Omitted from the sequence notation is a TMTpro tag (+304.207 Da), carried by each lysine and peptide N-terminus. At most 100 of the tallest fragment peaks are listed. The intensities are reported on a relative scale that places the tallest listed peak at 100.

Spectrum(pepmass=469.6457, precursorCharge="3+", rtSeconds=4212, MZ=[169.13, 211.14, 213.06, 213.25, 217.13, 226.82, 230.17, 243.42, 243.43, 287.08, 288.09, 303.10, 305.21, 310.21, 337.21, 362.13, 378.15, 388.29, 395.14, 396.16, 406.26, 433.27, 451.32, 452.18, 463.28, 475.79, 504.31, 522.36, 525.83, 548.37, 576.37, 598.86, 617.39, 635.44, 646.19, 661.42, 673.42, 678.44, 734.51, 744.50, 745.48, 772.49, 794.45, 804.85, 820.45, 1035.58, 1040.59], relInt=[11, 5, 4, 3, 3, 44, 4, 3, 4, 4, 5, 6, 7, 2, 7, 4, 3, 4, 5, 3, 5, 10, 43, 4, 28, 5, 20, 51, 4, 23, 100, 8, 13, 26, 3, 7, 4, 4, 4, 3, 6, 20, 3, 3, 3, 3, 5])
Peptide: TGLPVLAK
Estimated probability: 99%
PTMs: only the fixed ones
Molecular formula: C53[13C]14H117N11[15N]4O16
Calculated mass: 1405.9154 Da
Bond coverage: 7 of 7
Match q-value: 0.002
From protein: Mvk protein (mvk, Q6MMJ8)
Residues: 224-231
Order taken from the database: none
Peak annotations: internal LP = 211.14; whole tag = 305.21; internal LPV = 310.21; b1 = 406.26; y1 = 451.32; b2 = 463.28; y2 = 522.36; a3 = 548.37; b3 = 576.37; y3 = 635.44; b4 = 673.42; y4 = 734.51; a5 = 744.50; b5 = 772.49

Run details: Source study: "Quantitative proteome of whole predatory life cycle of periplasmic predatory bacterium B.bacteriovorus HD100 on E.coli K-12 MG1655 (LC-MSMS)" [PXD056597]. The sample originates from Bdellovibrio bacteriovorus HD100. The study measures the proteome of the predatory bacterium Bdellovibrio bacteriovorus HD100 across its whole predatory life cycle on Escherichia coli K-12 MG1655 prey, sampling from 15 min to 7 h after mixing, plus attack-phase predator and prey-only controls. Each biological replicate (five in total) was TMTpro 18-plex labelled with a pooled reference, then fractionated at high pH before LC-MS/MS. Protease: trypsin. Instrument of acquisition: Orbitrap Fusion Lumos.